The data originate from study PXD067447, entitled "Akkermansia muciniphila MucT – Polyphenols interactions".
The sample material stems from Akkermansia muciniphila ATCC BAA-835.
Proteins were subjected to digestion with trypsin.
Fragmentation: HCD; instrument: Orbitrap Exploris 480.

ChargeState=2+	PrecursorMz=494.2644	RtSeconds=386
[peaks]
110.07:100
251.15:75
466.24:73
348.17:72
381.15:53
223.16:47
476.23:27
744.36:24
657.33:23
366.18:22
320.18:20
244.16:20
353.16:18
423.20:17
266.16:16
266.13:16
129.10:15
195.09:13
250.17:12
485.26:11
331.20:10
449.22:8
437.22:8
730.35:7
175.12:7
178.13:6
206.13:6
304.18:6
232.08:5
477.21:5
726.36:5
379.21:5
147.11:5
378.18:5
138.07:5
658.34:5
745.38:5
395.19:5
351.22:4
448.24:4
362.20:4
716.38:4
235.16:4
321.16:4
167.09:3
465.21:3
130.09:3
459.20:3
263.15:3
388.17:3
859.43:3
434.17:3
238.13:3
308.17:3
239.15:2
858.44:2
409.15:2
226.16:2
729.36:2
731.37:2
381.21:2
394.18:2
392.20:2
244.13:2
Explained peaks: 147.11 -> y1 +K, 244.16 -> y2 +P, 331.20 -> y3 +S, 657.33 -> b6, 744.36 -> b7 +S, 129.10 -> y1-H2O, 130.09 -> y1-NH3, 226.16 -> y2-H2O, 239.15 -> b2-NH3, 485.26 -> parent-H2O++
Sequence: VRTNADSPK
ID confidence: 0.90
Mods: none; Monoisotopic mass: 986.5145 Da; Backbone bonds with an ion: 3 of 8; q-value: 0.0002; Protein match: Pyruvate, phosphate dikinase (Amuc_1974, B2UNS1); Taxon: Akkermansia muciniphila; Neutral mass: 986.514 Da